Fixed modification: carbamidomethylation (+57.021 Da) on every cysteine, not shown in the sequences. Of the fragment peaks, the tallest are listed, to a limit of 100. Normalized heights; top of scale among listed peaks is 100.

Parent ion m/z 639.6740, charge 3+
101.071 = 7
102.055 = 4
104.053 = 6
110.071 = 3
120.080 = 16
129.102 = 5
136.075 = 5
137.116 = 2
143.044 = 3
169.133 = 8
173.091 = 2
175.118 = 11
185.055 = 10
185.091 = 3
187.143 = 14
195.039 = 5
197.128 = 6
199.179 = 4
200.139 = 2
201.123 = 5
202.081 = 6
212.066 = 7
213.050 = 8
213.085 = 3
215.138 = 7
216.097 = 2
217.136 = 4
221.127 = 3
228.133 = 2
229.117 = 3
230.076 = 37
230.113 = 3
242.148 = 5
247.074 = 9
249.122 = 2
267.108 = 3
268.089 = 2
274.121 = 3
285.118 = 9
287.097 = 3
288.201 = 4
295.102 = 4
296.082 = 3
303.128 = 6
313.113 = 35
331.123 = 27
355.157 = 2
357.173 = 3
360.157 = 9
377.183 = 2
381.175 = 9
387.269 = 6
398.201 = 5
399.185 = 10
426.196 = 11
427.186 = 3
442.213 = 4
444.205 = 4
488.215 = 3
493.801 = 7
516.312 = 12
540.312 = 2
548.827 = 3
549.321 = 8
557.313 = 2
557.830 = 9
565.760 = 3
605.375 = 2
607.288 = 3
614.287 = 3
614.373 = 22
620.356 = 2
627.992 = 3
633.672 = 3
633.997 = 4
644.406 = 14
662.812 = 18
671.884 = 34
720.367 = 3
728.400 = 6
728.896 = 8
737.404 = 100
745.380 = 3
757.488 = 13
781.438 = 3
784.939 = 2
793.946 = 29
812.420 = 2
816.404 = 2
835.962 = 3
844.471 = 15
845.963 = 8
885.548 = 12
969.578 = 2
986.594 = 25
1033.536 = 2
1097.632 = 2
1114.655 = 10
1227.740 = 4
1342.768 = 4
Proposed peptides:
- DNTIMDLQTQLKEVLR - 99%
PTMs: none; Chemical formula: C81H141N23O28S; Calculated mass: 1916.0037 Da; Intensity explained: 74%; Species: Homo sapiens; Precursor neutral mass: 1916.000 Da; Order not fixed by the main ion series: D1-N2
Identified fragments: 737.40 y12^2, 230.08 b2, 313.11 b3-H2O, 671.88 y11^2, 793.95 y13^2, 331.12 b3, 986.59 y8, 614.37 y10^2, 844.47 y14^2, 187.14 internal TI-CO, 644.41 y5, 757.49 y6, 885.55 y7, 516.31 y4, 426.20 b4-H2O, 175.12 y1, 1114.66 y9, 557.83 y9^2, 247.07 internal MD, 360.16 internal IMD, 728.90 y12-NH3^2, 549.32 y9-NH3^2, 213.05 b2-NH3, 101.07 Imm-Q, 215.14 internal TI, 493.80 y8^2, 212.07 b2-H2O, 202.08 a2, 104.05 Imm-M, 387.27 y3, 197.13 internal TI-H2O, 303.13 a3, 728.40 y12-H2O^2, 242.15 internal LQ, 201.12 internal DL-CO, 634.00 precursor-NH3^3, 288.20 y2, 102.06 Imm-E, 1342.77 y11, 444.21 b4, 1227.74 y10, 548.83 y9-H2O^2, 488.22 internal MDLQ, 229.12 internal DL, 633.67 precursor-H2O^3, 835.96 y14-NH3^2, 230.11 internal QT, 357.17 internal DLQ, 216.10 internal NT, 784.94 y13-H2O^2, 1097.63 y9-NH3

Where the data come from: The sample comes from Homo sapiens. enzyme=trypsin. Precursors were fragmented using HCD.